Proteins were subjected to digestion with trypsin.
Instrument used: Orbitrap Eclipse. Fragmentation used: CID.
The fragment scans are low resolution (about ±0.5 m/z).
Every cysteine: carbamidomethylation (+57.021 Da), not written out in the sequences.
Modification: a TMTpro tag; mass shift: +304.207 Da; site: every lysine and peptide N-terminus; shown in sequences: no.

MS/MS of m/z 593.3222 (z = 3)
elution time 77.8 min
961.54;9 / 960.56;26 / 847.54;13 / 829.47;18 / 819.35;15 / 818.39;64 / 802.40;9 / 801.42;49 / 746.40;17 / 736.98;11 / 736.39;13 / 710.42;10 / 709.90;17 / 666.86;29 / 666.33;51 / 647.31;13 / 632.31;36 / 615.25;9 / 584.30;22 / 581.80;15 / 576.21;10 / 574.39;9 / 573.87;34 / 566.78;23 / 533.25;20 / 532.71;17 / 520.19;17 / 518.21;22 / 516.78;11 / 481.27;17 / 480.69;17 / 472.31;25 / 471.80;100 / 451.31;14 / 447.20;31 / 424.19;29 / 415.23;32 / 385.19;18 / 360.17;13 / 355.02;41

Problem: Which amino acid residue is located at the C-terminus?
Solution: Arginine (R).

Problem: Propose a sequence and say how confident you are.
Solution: AGDVVTLWNASANR 99%

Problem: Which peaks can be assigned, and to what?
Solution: 360.17 [y3], 415.23 [b2-18], 447.20 [y4], 471.80 [b7-18^2], 480.69 [b7^2], 516.78 [y9^2], 518.21 [y5], 520.19 [a3], 566.78 [y10^2], 573.87 [b8^2], 615.25 [y6-17], 632.31 [y6], 647.31 [b4], 666.33 [b10^2], 709.90 [b11^2], 736.39 [b12-18^2], 746.40 [b5], 818.39 [y7], 819.35 [y7 iso1], 829.47 [b6-18], 847.54 [b6], 960.56 [b7], 961.54 [b7 iso1]

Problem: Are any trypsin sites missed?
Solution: None.

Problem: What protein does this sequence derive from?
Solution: Putative cytochrome P450 hydroxylase (KY5_0913, A0A291Q2F7), residues 315 to 328.